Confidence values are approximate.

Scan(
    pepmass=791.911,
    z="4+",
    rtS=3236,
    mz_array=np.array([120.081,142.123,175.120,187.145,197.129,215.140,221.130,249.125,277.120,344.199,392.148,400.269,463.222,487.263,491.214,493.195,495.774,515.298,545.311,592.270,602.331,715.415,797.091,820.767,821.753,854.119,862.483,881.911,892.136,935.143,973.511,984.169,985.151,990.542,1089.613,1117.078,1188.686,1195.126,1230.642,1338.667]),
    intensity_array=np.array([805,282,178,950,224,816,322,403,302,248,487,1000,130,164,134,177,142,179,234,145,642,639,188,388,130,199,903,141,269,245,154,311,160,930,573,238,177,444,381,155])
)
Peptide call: ITFEDVAGVDEAKEELTEVVQFLSDPKR
Chance of being right: 0.99
Lower-ranked matches: none close
Bond coverage: 15 of 27; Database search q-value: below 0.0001; From protein: ATP-dependent zinc metalloprotease FtsH (ftsH, A0A4V0YQY1); Neutral mass: 3163.615 Da; Residues whose order the peaks leave open: I1-T2, D5-V6, G8-V9, D10-E18, P26-K27
Marked peaks: 400.269 -> y3, 187.145 -> a2, 990.542 -> y8, 862.483 -> y7, 215.140 -> b2, 120.081 -> imm(F), 602.331 -> y5, 715.415 -> y6, 1089.613 -> y9, 392.148 -> int FED, 1195.126 -> y21^2, 249.125 -> int TF, 820.767 -> y22^3, 1230.642 -> y22^2, 221.130 -> int TF-28, 984.169 -> y26^3, 277.120 -> int FE, 892.136 -> y24^3, 344.199 -> b3-18, 935.143 -> y25^3, 1117.078 -> y19^2, 545.311 -> y9^2, 197.129 -> b2-18, 797.091 -> y21^3, 515.298 -> y4, 175.120 -> y1, 493.195 -> int TFED, 1188.686 -> y10, 487.263 -> y8-17^2, 973.511 -> y8-17, 495.774 -> y8^2, 491.214 -> int FEDV, 463.222 -> int FLSD

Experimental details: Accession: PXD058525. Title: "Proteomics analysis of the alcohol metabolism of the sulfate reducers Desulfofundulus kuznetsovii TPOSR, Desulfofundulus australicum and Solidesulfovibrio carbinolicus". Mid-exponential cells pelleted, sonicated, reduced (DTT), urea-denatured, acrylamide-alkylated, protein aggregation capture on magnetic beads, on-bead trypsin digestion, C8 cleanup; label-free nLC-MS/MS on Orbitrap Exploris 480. Proteins were digested with trypsin. Instrument = Orbitrap Exploris 480; fragmentation = HCD.